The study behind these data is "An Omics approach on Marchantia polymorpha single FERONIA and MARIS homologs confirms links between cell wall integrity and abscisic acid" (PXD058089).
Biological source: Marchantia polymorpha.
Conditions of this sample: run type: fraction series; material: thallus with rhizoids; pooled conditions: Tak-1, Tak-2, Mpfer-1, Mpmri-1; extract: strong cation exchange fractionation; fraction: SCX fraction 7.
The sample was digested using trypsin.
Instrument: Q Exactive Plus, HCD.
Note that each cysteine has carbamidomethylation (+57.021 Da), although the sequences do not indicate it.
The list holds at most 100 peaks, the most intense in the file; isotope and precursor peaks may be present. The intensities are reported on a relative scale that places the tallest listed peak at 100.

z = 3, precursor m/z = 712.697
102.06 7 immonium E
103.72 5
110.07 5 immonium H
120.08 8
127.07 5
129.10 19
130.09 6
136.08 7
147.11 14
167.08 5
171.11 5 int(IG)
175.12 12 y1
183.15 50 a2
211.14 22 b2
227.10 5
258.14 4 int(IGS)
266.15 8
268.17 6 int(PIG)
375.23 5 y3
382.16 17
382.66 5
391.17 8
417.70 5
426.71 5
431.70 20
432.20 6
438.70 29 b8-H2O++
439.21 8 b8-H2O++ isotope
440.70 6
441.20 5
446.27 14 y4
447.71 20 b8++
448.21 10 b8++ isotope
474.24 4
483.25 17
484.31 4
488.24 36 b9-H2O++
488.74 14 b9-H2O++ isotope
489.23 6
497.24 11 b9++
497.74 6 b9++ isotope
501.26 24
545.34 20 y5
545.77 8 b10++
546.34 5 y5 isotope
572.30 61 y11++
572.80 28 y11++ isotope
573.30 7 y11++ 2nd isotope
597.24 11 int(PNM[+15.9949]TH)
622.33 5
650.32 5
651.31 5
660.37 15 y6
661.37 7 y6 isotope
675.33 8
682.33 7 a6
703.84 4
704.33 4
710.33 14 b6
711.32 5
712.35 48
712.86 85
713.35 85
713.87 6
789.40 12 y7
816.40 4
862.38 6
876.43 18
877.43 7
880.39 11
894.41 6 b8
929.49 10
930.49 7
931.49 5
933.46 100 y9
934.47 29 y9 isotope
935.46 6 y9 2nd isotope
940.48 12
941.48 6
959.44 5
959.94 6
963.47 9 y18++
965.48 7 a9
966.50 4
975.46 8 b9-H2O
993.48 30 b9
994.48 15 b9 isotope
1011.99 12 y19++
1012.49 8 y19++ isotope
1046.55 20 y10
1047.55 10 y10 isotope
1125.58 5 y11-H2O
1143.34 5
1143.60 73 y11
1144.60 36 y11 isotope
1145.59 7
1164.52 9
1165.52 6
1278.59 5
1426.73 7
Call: IPNM[+15.9949]THPSVPIGSEDVATVR
Reliability: confident
Elemental formula: C91H150N26O31S | Calculated monoisotopic mass: 2135.0681 Da | Backbone bonds with an ion: 13 of 19 | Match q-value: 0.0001 | Stretches of unproven order: N3-H6, P7-S8, G12-S13, T18-V19